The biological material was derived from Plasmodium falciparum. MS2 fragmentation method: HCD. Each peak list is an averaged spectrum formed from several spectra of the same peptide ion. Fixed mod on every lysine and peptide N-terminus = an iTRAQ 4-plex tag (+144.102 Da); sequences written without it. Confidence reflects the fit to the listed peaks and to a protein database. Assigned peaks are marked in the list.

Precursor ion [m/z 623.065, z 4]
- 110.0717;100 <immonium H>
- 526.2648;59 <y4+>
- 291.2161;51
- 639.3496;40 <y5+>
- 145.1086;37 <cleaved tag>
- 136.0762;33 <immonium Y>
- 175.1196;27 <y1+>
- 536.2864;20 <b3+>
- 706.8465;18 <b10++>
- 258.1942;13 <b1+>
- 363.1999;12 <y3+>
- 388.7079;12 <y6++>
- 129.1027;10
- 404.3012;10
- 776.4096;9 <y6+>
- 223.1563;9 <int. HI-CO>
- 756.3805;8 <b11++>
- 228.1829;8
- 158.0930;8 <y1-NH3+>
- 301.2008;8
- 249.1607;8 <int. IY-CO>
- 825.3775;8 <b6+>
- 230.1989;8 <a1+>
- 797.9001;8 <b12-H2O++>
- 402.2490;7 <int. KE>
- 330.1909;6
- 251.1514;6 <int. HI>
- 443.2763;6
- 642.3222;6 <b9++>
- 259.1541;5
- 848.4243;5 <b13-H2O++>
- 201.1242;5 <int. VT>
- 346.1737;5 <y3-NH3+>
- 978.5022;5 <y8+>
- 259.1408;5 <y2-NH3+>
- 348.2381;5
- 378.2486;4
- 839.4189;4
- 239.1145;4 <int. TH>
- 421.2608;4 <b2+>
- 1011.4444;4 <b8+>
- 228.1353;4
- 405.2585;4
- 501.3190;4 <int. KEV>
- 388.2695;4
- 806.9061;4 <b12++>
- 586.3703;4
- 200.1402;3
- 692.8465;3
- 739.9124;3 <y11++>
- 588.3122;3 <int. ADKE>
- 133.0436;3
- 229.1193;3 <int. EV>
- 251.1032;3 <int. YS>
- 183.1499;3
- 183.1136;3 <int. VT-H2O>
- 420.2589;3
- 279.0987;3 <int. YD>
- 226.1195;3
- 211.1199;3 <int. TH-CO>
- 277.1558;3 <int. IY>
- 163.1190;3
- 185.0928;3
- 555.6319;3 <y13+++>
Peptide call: LYDSSDADKEVTTHIYSTR
Chance of being right: 0.99
Molecular formula: C102[13C]6H169N27[15N]2O38
Calculated mass: 2488.2325 Da
Residues the ladder does not order: S4-D6, A7-D8, S17-T18